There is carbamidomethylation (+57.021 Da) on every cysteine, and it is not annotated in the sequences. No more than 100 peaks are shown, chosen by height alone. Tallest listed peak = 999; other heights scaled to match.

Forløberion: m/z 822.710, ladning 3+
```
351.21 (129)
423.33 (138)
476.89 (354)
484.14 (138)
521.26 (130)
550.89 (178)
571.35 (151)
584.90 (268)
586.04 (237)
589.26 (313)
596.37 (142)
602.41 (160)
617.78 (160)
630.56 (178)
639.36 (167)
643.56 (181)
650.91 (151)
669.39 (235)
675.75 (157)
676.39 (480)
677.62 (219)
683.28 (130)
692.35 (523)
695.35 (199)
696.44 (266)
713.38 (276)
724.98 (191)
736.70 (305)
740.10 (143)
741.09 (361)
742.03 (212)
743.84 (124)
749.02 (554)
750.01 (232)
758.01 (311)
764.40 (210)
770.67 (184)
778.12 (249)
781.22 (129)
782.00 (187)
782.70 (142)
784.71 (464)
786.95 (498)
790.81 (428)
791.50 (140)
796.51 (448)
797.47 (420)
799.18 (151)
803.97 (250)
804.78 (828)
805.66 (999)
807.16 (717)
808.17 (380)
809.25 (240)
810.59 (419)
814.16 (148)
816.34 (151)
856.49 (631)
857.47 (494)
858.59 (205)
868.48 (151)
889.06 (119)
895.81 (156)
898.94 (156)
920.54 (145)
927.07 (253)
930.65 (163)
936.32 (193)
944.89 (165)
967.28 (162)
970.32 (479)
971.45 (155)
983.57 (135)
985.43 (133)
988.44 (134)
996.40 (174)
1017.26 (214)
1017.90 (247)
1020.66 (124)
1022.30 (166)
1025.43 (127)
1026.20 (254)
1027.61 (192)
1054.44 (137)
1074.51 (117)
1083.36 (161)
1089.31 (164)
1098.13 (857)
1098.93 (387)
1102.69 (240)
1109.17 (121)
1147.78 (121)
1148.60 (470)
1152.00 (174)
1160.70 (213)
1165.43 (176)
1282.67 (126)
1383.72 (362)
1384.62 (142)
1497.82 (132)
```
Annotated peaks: y_5 589.26 | y_6 676.39 | y_7 807.16 | y_8 970.32 | y_16++ 927.07 | y_17++ 983.57 | b_7 713.38 | b_13 1383.72 | b_13++ 692.35 | b_14++ 749.02 | b_19++ 1054.44 | b_20++ 1098.13 | b_6-H2O 596.37 | y_9 or y_19++ 1083.36 | y_7 isotope 808.17 | y_8 isotope 971.45 | b_13 isotope 1384.62
Candidate sequences: {"ENGSIIVYDSAYAIYMSDDSPR": "very likely"}
Mods: none | Formula: C107H160N26O39S | Explained intensity: 24% | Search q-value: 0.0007 | Protein match: Aminotransferase class I/classII large domain-containing protein (KP509_13G050800, A0A8T2TFE8) | Taxon: Ceratopteris richardii | Observed mass: 2465.108 Da | Residues whose order the peaks leave open: E1-I5, Y8-A13, P21-R22

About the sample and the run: Taxon: Ceratopteris richardii. Recorded for this sample: run type: fraction series; material: frond extract; extract: native extract, size exclusion chromatography. Digestion: trypsin. Note that the instrument was Orbitrap Fusion. Expect fragment mass errors of up to 0.5 m/z.